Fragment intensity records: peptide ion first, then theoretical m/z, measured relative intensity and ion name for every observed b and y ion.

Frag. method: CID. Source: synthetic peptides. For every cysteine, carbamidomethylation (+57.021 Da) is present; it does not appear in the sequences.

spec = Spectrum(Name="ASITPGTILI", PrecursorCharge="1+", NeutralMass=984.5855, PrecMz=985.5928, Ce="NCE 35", peaks={470.261: (2, "b5"), 527.282: (1, "b6"), 613.392: (100, "y6"), 628.330: (4, "b7"), 714.440: (21, "y7"), 741.414: (35, "b8"), 827.524: (2, "y8"), 854.498: (26, "b9")})

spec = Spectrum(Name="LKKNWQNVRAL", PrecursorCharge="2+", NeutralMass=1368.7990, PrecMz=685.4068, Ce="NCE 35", peaks={242.186: (7, "b2"), 335.705: (1, "b5(2+)"), 359.240: (11, "y3"), 443.748: (2, "y7(2+)"), 458.309: (8, "y4"), 484.324: (6, "b4"), 500.770: (2, "y8(2+)"), 564.817: (100, "y9(2+)"), 572.352: (16, "y5"), 584.341: (18, "b9(2+)"), 619.859: (36, "b10(2+)"), 628.865: (37, "y10(2+)"), 670.404: (5, "b5"), 700.410: (14, "y6"), 798.462: (9, "b6"), 886.489: (25, "y7"), 912.505: (2, "b7"), 1000.532: (56, "y8"), 1011.573: (9, "b8"), 1128.627: (26, "y9")})

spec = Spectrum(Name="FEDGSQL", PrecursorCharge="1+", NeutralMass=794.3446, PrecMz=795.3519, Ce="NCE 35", peaks={260.160: (11, "y2"), 277.118: (8, "b2"), 347.193: (4, "y3"), 392.145: (10, "b3"), 404.214: (6, "y4"), 449.167: (11, "b4"), 519.241: (49, "y5"), 536.199: (26, "b5"), 648.284: (6, "y6"), 664.257: (100, "b6")})

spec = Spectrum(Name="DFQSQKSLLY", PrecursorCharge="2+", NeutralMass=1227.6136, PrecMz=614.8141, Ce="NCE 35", peaks={182.081: (9, "y1"), 263.103: (2, "b2"), 295.165: (19, "y2"), 391.161: (4, "b3"), 467.735: (8, "b8(2+)"), 478.193: (4, "b4"), 483.766: (8, "y8(2+)"), 495.281: (3, "y4"), 524.277: (100, "b9(2+)"), 557.301: (2, "y9(2+)"), 606.252: (20, "b5"), 623.376: (6, "y5"), 734.347: (4, "b6"), 751.435: (3, "y6"), 821.379: (4, "b7"), 838.467: (12, "y7"), 934.463: (40, "b8"), 966.525: (3, "y8"), 1047.547: (40, "b9")})

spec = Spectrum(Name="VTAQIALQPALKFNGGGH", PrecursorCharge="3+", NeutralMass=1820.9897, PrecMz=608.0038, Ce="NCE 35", peaks={201.123: (3, "b2"), 358.677: (2, "y7(2+)"), 400.219: (6, "b4"), 415.219: (2, "y8(2+)"), 441.184: (1, "y5"), 450.738: (1, "y9(2+)"), 499.264: (20, "y10(2+)"), 513.303: (12, "b5"), 563.294: (8, "y11(2+)"), 584.340: (5, "b6"), 588.253: (5, "y6"), 619.836: (9, "y12(2+)"), 655.354: (100, "y13(2+)"), 691.414: (1, "b13(2+)"), 697.424: (4, "b7"), 711.896: (38, "y14(2+)"), 716.347: (2, "y7"), 748.435: (1, "b14(2+)"), 775.926: (31, "y15(2+)"), 776.946: (6, "b15(2+)"), 811.444: (67, "y16(2+)"), 825.483: (11, "b8"), 829.432: (1, "y8"), 833.967: (2, "b17(2+)"), 861.968: (19, "y17(2+)"), 997.521: (8, "y10"), 1106.657: (2, "b11")})

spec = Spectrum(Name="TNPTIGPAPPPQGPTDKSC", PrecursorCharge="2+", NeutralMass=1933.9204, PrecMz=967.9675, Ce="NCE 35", peaks={313.151: (2, "b3"), 394.175: (2, "y3"), 495.221: (1, "y9(2+)"), 509.202: (15, "y4"), 527.282: (3, "b5"), 584.304: (4, "b6"), 592.274: (4, "y11(2+)"), 627.793: (1, "y12(2+)"), 676.319: (2, "y13(2+)"), 704.830: (6, "y14(2+)"), 707.303: (4, "y6"), 752.394: (12, "b8"), 761.372: (6, "y15(2+)"), 764.324: (6, "y7"), 835.431: (3, "b17(2+)"), 849.446: (3, "b9"), 860.422: (100, "y17(2+)"), 878.947: (6, "b18(2+)"), 892.383: (3, "y8"), 917.444: (2, "y18(2+)"), 946.499: (2, "b10"), 989.436: (2, "y9"), 1086.488: (4, "y10"), 1171.611: (3, "b12"), 1183.541: (42, "y11"), 1228.632: (2, "b13"), 1254.578: (1, "y12"), 1351.631: (13, "y13"), 1408.653: (46, "y14"), 1521.737: (3, "y15"), 1541.759: (1, "b16")})

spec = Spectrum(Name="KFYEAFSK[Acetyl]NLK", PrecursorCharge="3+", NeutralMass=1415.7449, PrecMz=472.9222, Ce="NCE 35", peaks={147.113: (3, "y1"), 260.197: (4, "y2"), 272.676: (3, "y4(2+)"), 276.171: (2, "b2"), 284.642: (3, "b4(2+)"), 316.192: (43, "y5(2+)"), 320.160: (10, "b5(2+)"), 374.240: (12, "y3"), 389.727: (60, "y6(2+)"), 393.695: (31, "b6(2+)"), 425.245: (7, "y7(2+)"), 437.211: (23, "b7(2+)"), 439.234: (4, "b3"), 522.263: (6, "b8(2+)"), 544.345: (27, "y4"), 568.277: (27, "b4"), 571.298: (2, "y9(2+)"), 579.285: (5, "b9(2+)"), 631.377: (97, "y5"), 635.827: (49, "b10(2+)"), 639.314: (100, "b5"), 644.832: (6, "y10(2+)"), 778.446: (17, "y6"), 786.382: (20, "b6"), 873.414: (1, "b7")})

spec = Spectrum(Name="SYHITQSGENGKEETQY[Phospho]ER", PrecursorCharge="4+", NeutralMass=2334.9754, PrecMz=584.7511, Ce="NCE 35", peaks={175.119: (2, "y1"), 251.103: (3, "b2"), 274.099: (2, "y3(2+)"), 301.650: (4, "b5(2+)"), 304.162: (3, "y2"), 338.129: (6, "y4(2+)"), 365.680: (11, "b6(2+)"), 388.162: (7, "b3"), 388.652: (6, "y5(2+)"), 409.196: (7, "b7(2+)"), 434.874: (1, "b12(3+)"), 437.706: (13, "b8(2+)"), 445.186: (11, "y10(3+)"), 453.174: (4, "y6(2+)"), 477.888: (3, "b13(3+)"), 488.200: (8, "y11(3+)"), 501.246: (15, "b4"), 502.228: (32, "b9(2+)"), 507.207: (27, "y12(3+)"), 517.695: (16, "y7(2+)"), 520.902: (4, "b14(3+)"), 536.218: (20, "y13(3+)"), 547.191: (48, "y3"), 554.585: (11, "b15(3+)"), 559.249: (17, "b10(2+)"), 578.904: (20, "y14(3+)"), 597.271: (2, "b16(3+)"), 602.293: (7, "b5"), 610.253: (26, "y9(2+)"), 612.586: (6, "y15(3+)"), 650.281: (3, "y16(3+)"), 651.807: (2, "b12(2+)"), 667.275: (100, "y10(2+)"), 675.250: (9, "y4"), 678.281: (3, "b17(3+)"), 695.967: (2, "y17(3+)"), 716.329: (3, "b13(2+)"), 721.295: (3, "b18(3+)"), 730.352: (14, "b6"), 731.796: (23, "y11(2+)"), 750.322: (2, "y18(3+)"), 760.307: (37, "y12(2+)"), 776.297: (2, "y5"), 780.850: (14, "b14(2+)"), 803.823: (39, "y13(2+)"), 817.384: (7, "b7"), 831.374: (6, "b15(2+)"), 867.852: (3, "y14(2+)"), 874.405: (4, "b8"), 895.403: (2, "b16(2+)"), 905.340: (1, "y6"), 918.376: (2, "y15(2+)"), 1003.448: (4, "b9")})